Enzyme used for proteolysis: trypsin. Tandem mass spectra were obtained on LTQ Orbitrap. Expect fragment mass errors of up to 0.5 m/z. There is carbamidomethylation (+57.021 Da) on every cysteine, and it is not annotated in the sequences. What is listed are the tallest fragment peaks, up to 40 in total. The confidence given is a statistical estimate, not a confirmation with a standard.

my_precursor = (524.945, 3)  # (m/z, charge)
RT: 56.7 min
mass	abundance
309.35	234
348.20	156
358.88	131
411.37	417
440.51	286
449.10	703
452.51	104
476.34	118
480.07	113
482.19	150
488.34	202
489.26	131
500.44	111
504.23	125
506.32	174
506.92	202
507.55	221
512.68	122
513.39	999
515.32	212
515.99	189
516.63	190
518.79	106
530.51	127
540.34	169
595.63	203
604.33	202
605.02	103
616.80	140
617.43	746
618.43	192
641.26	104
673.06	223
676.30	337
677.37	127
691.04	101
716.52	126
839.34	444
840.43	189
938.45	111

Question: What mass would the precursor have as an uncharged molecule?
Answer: 1571.813 Da, the result of (m/z minus 1.00728) times 3.

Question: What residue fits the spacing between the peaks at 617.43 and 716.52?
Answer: Here the gap is 99.09, a match for valine (V) with its residue mass of 99.07.

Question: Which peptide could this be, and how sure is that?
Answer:
1. EVHQAEYVSLHVR[Label:13C(6)]	very high, 99%

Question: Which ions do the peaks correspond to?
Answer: 309.35 = y5^2, 358.88 = y6^2, 440.51 = y7^2, 449.10 = y11^3, 482.19 = y12^3, 513.39 = b9-18^2 or y4-17, 530.51 = y4, 540.34 = y9^2, 604.33 = y10^2, 617.43 = y5, 618.43 = y5 13C, 673.06 = y11^2, 676.30 = b6-18, 677.37 = b6-18 13C, 716.52 = y6, 839.34 = b7-18, 840.43 = b7-18 13C, 938.45 = b8-18

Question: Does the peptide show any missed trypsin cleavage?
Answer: No missed cleavages.

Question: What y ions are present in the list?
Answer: y4, y5, y6, y7, y9, y10, y11 and y12.